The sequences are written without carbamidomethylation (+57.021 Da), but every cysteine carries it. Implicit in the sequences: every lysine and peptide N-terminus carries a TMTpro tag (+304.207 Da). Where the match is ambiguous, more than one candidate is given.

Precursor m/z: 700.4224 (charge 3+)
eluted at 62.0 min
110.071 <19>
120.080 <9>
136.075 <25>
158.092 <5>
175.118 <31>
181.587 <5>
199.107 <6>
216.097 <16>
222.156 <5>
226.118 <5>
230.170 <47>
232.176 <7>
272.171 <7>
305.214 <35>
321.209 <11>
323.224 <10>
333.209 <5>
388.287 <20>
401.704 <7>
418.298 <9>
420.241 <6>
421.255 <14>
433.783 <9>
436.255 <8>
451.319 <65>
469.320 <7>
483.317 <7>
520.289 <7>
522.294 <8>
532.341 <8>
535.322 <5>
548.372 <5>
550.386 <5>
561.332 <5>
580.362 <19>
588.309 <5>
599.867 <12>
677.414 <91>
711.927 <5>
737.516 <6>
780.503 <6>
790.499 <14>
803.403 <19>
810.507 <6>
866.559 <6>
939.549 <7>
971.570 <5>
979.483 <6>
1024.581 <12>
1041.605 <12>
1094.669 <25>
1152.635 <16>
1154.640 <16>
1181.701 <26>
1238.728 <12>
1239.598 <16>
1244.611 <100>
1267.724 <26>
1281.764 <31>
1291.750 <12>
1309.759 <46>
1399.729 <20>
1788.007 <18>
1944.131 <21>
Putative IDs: {"KEVESQLPEK": 0.99}
Modified residues: only the fixed ones
Molecular formula: C75[13C]21H162N16[15N]6O28
Calculated mass: 2098.2456 Da
Error: -0.1 ppm
Share of listed intensity explained: 37%
Source protein: SWI/SNF-related matrix-associated actin-dependent regulator of chromatin subfamily A member 2 (Smarca2, Q6DIC0)
Order not fixed by the main ion series: none
Ions assigned: intact tag 305.214, b2++ 433.783, y1 451.319, b3++ 483.317, y2 580.362, y3 677.414, b7++ 711.927, b1 737.516, y4 790.499, b2 866.559, b4 1094.669, b5 1181.701, a6 1281.764, b6-H2O 1291.750, b6 1309.759

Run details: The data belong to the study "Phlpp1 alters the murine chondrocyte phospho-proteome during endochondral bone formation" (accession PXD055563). The sample was taken from Mus musculus. The digestion used trypsin. Which instrument? Orbitrap Fusion Lumos.